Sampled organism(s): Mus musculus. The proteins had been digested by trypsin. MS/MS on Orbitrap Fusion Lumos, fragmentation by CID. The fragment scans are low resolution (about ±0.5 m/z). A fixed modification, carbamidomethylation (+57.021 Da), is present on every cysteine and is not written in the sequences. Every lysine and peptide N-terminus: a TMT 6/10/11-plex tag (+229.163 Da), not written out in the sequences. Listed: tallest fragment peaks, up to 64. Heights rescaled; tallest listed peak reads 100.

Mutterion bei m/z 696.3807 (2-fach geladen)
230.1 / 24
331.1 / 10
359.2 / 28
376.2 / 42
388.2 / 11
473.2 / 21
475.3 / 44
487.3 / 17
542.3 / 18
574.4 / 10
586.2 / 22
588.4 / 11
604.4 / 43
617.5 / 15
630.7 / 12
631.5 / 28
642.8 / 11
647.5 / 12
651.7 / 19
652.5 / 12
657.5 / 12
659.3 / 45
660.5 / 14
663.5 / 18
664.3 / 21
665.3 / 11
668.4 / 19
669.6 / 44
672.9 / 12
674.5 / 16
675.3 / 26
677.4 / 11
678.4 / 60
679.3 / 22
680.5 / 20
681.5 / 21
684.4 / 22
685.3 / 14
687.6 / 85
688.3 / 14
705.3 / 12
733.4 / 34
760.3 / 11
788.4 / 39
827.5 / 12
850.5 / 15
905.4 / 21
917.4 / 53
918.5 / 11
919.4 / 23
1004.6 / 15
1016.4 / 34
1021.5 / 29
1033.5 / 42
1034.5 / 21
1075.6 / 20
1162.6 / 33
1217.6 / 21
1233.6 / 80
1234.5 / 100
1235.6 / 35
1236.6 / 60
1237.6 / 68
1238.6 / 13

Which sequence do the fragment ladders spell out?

The neutral mass of the precursor (m/z 696.3807, 2+) is 1390.747 Da.

y ladder as read from the C-terminus, with water plus a proton (19.018) as the base:
y1 376.2: +357.2 = K(+229.16)
y2 475.3: +99.1 = V
y3 604.4: +129.1 = E
y4 733.4: +129.0 = E
y5 919.4: +186.0 = W
y6 1033.5: +114.1 = N
Spacing between the final y ion and MH+: 358.3 = E with the terminal +229.16

b fragments, read from the N-terminus, starting with one proton (1.007):
b1 359.2: +358.2 = E with the terminal +229.16
b2 473.2: +114.0 = N
b3 659.3: +186.1 = W
b4 788.4: +129.1 = E
b5 917.4: +129.0 = E
b6 1016.4: +99.0 = V
From: last b ion; to: whole peptide (MH+ - H2O); difference: 357.3 = K(+229.16)

So the match is ENWEEVK, and its mass works out to 1390.750 Da.

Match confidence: firm, 99%
Peak identities: parent-H2O++ = 687.6, b5 = 917.4, b3 = 659.3, y2 = 475.3, y3 = 604.4, y1 = 376.2, y6 = 1033.5, b4 = 788.4, y4 = 733.4, b6 = 1016.4, a3 = 631.5, b1 = 359.2, y5 = 919.4, y6 isotope = 1034.5, b2 = 473.2, b3 isotope = 660.5, a4 = 760.3, b5 isotope = 918.5, a1 = 331.1